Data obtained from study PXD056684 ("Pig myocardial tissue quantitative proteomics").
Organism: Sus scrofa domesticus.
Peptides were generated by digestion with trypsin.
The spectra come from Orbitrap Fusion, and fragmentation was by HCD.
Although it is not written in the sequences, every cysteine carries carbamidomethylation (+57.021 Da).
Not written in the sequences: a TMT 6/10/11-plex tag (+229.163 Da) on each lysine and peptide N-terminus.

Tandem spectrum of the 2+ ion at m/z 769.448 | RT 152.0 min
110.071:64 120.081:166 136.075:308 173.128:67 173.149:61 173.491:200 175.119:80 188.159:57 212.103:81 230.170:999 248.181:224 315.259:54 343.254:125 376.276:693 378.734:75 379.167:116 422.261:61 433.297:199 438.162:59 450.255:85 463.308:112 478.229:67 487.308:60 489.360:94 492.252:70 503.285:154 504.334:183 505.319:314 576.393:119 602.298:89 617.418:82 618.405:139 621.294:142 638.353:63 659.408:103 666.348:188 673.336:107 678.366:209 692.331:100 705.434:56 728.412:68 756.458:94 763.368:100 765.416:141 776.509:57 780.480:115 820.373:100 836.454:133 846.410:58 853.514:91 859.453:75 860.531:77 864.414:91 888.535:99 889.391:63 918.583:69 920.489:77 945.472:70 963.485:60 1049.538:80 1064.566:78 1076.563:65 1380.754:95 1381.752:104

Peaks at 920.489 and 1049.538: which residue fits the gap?
The observed gap, 129.049, agrees with the residue mass of glutamate (E), 129.043.

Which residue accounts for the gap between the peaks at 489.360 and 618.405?
gap=129.045; residue=glutamate (E); residue mass=129.043

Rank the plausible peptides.
GYIDLEELK (confident, 99%)

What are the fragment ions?
376.276 y1, 489.360 y2, 618.405 y3, 860.531 y5, 450.255 b2, 678.366 b4, 920.489 b6, 1049.538 b7, 422.261 a2, 136.075 imm Y, 230.170 whole tag

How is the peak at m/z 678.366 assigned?
The ion at m/z 678.366 is b4, corresponding to the first 4 residues (GYID), charge 1+.

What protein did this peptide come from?
Troponin C, slow skeletal and cardiac muscles (TNNC1, P63317), residues 110 to 118.